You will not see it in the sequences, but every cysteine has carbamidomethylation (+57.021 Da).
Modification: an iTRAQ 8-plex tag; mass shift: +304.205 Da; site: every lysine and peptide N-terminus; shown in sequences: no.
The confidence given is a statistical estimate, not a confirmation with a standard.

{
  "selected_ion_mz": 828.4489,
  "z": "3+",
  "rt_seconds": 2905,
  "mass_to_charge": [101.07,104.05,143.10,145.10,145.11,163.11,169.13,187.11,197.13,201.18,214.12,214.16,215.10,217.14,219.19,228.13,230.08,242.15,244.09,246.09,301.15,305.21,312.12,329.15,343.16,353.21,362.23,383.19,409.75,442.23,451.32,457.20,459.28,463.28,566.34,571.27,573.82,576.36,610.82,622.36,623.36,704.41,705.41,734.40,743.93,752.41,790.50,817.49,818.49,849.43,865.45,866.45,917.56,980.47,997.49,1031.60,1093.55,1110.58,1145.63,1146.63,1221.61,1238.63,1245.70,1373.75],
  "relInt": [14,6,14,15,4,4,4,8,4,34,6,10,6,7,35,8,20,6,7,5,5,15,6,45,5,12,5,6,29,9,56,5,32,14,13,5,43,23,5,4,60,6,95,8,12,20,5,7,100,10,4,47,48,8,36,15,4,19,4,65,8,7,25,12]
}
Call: GTIEIVNDVQLMNEGDK (prob. 99%)
Calculated monoisotopic mass: 2482.3199 Da | Mass error: +2.0 ppm | Matched intensity: 75% | Bonds covered: 16 of 16 | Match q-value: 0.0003 | Source protein: 60S acidic ribosomal protein P0 (C7M84_022653, A0A3R7T0I1) | Position in protein: 150-166 | Precursor neutral mass: 2482.325 Da
Assigned peaks:
y1+ +K 451.32
y2+ +D 566.34
y3+ +G 623.36
y4+ +E 752.41
y5+ +N 866.45
y6+ +M 997.49
y7+ +L 1110.58
y8+ +Q 1238.63
b1+ +G 362.23
b2+ +T 463.28
b3+ +I 576.36
b4+ +E 705.41
b5+ +I 818.49
b6+ +V 917.56
b7+ +N 1031.60
b8+ +D 1146.63
b9+ +V 1245.70
b10+ +Q 1373.75
y4-H2O+ 734.40
y5-NH3+ 849.43
y6-NH3+ 980.47
y7-NH3+ 1093.55
y8-NH3+ 1221.61
y8-H2O++ 610.82
a5+ 790.50
int. DV-CO 187.11
int. VN 214.12
int. QL-CO 214.16
int. DV 215.10
int. VQ 228.13
int. ND 230.08
int. QL 242.15
int. NE 244.09
int. MN 246.09
int. VND 329.15
int. DVQ 343.16
int. IVND 442.23
int. NDVQ 457.20
imm Q 101.07
imm M 104.05
whole tag 305.21

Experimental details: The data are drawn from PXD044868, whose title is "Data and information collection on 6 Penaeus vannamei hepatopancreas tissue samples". Organism: Penaeus vannamei. Shrimp (Penaeus vannamei) were injected with dsRNA against interferon regulatory factor (PvIRF) or control EGFP dsRNA, then infected with white spot syndrome virus 12 h later. Hepatopancreas was collected 12 h after infection, pooled into three subgroups per group, and profiled by iTRAQ quantitative proteomics. Conditions of this sample: material: hepatopancreas; treatment: white spot syndrome virus infection; time: 12 h post infection. The peptides result from digestion with trypsin. These spectra were measured on Q Exactive HF.